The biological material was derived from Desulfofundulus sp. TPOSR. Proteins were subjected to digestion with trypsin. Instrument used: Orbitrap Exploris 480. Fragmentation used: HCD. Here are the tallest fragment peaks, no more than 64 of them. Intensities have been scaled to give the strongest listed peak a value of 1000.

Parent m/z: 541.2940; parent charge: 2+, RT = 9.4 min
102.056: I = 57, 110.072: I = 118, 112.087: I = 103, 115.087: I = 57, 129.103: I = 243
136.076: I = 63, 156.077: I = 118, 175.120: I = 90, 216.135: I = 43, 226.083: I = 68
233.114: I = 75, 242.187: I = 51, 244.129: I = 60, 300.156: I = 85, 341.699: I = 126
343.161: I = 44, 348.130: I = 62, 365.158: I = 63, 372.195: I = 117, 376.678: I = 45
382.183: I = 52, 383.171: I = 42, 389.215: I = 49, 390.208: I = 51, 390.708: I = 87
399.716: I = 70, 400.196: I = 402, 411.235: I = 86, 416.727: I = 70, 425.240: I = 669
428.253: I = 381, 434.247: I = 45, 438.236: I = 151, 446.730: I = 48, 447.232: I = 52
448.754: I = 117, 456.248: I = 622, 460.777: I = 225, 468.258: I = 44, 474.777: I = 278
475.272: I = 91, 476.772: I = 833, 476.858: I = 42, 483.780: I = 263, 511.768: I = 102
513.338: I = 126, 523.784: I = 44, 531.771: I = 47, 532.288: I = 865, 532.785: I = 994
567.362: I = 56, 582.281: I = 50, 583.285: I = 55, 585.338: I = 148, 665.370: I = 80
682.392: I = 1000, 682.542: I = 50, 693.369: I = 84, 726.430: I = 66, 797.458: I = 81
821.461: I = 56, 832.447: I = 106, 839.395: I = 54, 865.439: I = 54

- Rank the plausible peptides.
  ENRPPVRVD
ID confidence: 0.99
Other possibilities: -

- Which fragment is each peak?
  682.392 y6 | 532.785 precursor-NH3^2 | 532.288 precursor-H2O^2 | 476.772 y8^2 | 425.240 b7^2 | 400.196 b3 | 474.777 b8^2 | 585.338 y5 | 341.699 y6^2 | 832.447 b7-NH3 | 112.087 imm. R-NH3 | 411.235 y7-NH3^2 | 693.369 b6 | 665.370 y6-NH3 | 233.114 y2 | 416.727 b7-NH3^2 | 226.083 b2-H2O | 102.056 a1 | 821.461 y7-NH3 | 382.183 b3-H2O | 389.215 y3 | 468.258 y8-NH3^2 | 383.171 b3-NH3

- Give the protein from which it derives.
  Indolepyruvate oxidoreductase subunit IorA (SAMN02745219_02830, A0A1M6KAT7, Desulfofundulus thermosubterraneus), residues 534 to 542.

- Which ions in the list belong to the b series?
  b3, b6, b7 and b8.

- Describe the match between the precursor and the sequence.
  The error is +5.4 ppm, given a calculated m/z of 541.2911.

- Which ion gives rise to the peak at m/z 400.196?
  Identity of m/z 400.196: b3 - the first 3 residues (ENR), charge 1+.